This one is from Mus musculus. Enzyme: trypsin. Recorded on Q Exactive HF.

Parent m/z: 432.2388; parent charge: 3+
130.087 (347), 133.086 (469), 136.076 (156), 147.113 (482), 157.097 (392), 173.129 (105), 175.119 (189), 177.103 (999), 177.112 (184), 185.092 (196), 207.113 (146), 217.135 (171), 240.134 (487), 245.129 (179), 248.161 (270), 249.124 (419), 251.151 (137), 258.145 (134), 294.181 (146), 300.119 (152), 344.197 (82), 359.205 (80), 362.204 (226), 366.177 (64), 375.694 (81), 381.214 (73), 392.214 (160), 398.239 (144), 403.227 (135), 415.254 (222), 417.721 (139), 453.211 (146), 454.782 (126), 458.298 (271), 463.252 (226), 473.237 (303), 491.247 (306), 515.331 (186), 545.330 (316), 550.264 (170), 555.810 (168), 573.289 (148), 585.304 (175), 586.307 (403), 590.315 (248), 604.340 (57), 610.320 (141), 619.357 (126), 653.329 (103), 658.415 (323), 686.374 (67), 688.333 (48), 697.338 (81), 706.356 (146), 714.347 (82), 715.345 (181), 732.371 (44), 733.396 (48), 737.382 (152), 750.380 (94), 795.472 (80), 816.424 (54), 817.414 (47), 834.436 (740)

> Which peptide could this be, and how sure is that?
SPSDLHISPLTK
Certainty: secure
Alternatives: none in contention

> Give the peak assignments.
  130.087 y(1)-NH3
  147.113 y(1)
  157.097 a(2)
  185.092 b(2)
  248.161 y(2)
  300.119 PSD internal
  366.177 DLH internal
  375.694 b(7)++
  398.239 y(7)++
  403.227 y(11)+++
  453.211 SDLH internal
  454.782 y(8)++
  458.298 y(4)
  545.330 y(5)
  550.264 PSDLH internal
  555.810 y(10)++
  604.340 y(11)++
  658.415 y(6)
  732.371 b(7)-H2O
  750.380 b(7)
  795.472 y(7)
Likely interfering peptide: GFEKPFVESQK (3+), giving y(3) 362.204, y(4) 491.247, y(5) 590.315, b(6) 706.356, y(6) 737.382, y(7) 834.436